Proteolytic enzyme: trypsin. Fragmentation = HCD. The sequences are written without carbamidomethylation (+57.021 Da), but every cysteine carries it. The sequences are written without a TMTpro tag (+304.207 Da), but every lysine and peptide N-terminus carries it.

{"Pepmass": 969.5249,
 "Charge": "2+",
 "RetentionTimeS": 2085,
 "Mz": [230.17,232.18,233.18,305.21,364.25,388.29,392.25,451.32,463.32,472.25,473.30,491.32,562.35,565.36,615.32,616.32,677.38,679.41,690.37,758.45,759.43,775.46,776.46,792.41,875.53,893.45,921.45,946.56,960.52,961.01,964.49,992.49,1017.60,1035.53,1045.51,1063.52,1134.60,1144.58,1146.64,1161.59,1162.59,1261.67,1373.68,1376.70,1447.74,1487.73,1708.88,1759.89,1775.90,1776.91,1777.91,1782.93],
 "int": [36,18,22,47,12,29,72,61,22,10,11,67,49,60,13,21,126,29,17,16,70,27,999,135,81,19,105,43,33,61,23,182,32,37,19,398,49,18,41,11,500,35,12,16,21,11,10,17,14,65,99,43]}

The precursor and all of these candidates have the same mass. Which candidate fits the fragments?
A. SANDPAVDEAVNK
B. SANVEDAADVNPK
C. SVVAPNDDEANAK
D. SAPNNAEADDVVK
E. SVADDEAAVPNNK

E, that is, SVADDEAAVPNNK. Ion matches (b and y): 5 for A, 3 for B, 5 for C, 3 for D and 22 for E.

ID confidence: high
Assignments:
776.46,y4
1162.59,b9
1063.52,b8
992.49,b7
792.41,b5
677.38,b4
921.45,b6
875.53,y5
392.25,b1
759.43,y4-NH3
491.32,b2
961.01,precursor-NH3++
451.32,y1
565.36,y2
562.35,b3
1134.60,a9
305.21,tag ion
946.56,y6
1146.64,y8
1035.53,a8
1261.67,y9
960.52,precursor-H2O++
1017.60,y7
679.41,y3
964.49,a7
463.32,a2
1447.74,y11
1045.51,b8-H2O
893.45,a6
1144.58,b9-H2O
1376.70,y10
758.45,y4-H2O
1373.68,b11
364.25,a1
473.30,b2-H2O
1487.73,b12